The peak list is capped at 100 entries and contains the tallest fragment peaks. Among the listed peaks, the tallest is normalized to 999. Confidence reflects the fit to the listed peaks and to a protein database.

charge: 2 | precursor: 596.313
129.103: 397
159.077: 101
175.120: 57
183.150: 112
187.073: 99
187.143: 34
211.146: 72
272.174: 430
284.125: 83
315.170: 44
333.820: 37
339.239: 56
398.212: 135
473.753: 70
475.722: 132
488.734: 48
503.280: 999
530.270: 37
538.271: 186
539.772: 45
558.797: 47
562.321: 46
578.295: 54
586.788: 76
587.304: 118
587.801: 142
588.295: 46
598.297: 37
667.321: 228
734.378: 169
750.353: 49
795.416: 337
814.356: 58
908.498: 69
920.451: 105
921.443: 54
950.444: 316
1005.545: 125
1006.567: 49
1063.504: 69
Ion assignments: 175.120 (y1 +R); 272.174 (y2 +P); 538.271 (y4 +HE); 667.321 (y5 +E); 795.416 (y6 +K); 398.212 (y6^2+); 908.498 (y7 +I); 1005.545 (y8 +P); 503.280 (y8^2+); 187.073 (b2 +GE); 284.125 (b3 +P); 920.451 (b8); 558.797 (y9-H2O^2+); 159.077 (a2); 587.304 (p-H2O^2+); 587.801 (p-NH3^2+); 183.150 (int PI-CO); 211.146 (int PI); 339.239 (int PIK)
Candidates, best first:
1. GEPIKEHEPR - confident, 99%
PTMs: none
Molecular formula: C51H82N16O17
Theoretical neutral mass: 1190.6044 Da
Share of listed intensity explained: 65%
Bonds covered: 7 of 9
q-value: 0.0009
Observed mass: 1190.611 Da
Specificity: one end was not made by the enzyme

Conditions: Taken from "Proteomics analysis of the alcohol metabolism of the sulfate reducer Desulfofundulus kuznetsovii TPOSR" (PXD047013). The biological material was derived from Desulfofundulus sp. TPOSR. Enzyme used for proteolysis: trypsin. Spectra from Orbitrap Exploris 480, fragmentation method HCD.